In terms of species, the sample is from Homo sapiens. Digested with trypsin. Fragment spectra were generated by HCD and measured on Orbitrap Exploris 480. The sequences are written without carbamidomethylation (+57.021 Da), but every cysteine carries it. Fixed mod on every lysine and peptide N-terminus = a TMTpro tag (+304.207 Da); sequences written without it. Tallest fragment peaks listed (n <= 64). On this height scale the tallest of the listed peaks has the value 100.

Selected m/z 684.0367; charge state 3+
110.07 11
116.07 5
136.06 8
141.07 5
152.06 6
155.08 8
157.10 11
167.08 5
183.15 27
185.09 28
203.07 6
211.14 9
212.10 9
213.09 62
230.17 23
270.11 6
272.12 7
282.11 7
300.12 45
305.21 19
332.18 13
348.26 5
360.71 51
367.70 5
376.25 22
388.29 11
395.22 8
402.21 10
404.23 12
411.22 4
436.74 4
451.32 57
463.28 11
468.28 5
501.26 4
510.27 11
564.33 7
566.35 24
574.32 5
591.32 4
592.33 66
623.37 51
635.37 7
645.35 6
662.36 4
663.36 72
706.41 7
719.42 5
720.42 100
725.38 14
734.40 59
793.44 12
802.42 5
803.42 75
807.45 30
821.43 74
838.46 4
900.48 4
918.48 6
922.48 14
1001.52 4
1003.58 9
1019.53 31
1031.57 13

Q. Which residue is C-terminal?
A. Lysine, i.e. K.

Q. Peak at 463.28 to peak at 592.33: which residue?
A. The residue mass of glutamate (E) is 129.04, which matches the gap of 129.05.

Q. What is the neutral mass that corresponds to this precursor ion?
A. Applying (m/z − 1.00728) × 3 yields 2049.088 Da.

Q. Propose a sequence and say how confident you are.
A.
1) ASEAASPLPDSPGDK, high, 99%

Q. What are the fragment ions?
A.
mz,ion
451.32,y1
566.35,y2
623.37,y3
720.42,y4
360.71,y4++
807.45,y5
404.23,y5++
922.48,y6
1019.53,y7
510.27,y7++
376.25,b1
463.28,b2
592.33,b3
663.36,b4
734.40,b5
821.43,b6
918.48,b7
1031.57,b8
395.22,y5-H2O++
1001.52,y7-H2O
501.26,y7-H2O++
574.32,b3-H2O
645.35,b4-H2O
803.42,b6-H2O
900.48,b7-H2O
348.26,a1
564.33,a3
635.37,a4
706.41,a5
793.44,a6
1003.58,a8
155.08,PG internal
157.10,SP-CO internal
167.08,SP-H2O internal
183.15,PL-CO internal
185.09,SP internal
203.07,DS internal
211.14,PL internal
213.09,PD internal
270.11,PGD internal
272.12,EAA internal
282.11,PDS-H2O internal
300.12,PDS internal
305.21,cleaved tag

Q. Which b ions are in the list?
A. b1, b2, b3, b4, b5, b6, b7 and b8.